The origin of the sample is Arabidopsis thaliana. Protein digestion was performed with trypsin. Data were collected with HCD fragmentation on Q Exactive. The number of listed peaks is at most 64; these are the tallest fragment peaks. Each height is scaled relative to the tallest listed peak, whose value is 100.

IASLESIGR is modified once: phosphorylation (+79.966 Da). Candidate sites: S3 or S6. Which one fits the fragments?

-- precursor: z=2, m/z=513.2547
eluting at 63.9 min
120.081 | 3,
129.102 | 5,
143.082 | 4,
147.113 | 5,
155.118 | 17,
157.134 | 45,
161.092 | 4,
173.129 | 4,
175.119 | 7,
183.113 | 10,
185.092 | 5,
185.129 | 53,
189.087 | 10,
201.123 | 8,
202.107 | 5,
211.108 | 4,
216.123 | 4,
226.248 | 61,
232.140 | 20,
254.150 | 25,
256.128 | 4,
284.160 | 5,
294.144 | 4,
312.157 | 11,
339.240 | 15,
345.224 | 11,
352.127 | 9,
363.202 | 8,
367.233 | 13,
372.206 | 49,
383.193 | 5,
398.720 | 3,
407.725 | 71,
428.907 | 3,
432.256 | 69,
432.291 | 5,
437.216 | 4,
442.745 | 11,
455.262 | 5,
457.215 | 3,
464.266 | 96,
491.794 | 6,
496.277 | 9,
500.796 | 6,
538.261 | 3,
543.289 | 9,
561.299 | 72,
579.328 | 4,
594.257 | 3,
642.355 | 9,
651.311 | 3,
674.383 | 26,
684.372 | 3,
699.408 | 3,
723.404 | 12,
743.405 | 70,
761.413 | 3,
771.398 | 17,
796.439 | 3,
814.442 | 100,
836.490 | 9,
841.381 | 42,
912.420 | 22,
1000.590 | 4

The site is S3, and the peptide is written IAS[Phospho]LESIGR. When tested against y4 at 432.256, y5 at 561.299 and y6 at 674.383, the placement at S3 holds and the placement at S6 does not.

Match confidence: almost certain, 99%
What each peak is: 175.119: y1 +R | 232.140: y2 +G | 345.224: y3 +I | 432.256: y4 +S | 561.299: y5 +E | 674.383: y6 +L | 841.381: y7 +S[Phospho] | 912.420: y8 +A | 185.129: b2 +IA | 352.127: b3 +S[Phospho] | 594.257: b5 +LE | 543.289: y5-H2O | 743.405: y7-H3PO4 | 372.206: y7-H3PO4++ | 814.442: y8-H3PO4 | 407.725: y8-H3PO4++ | 254.150: b3-H3PO4 | 367.233: b4-H3PO4 | 496.277: b5-H3PO4 | 157.134: a2 | 464.266: p-H3PO4++ | 173.129: internal SI-CO | 183.113: internal SI-H2O | 201.123: internal SI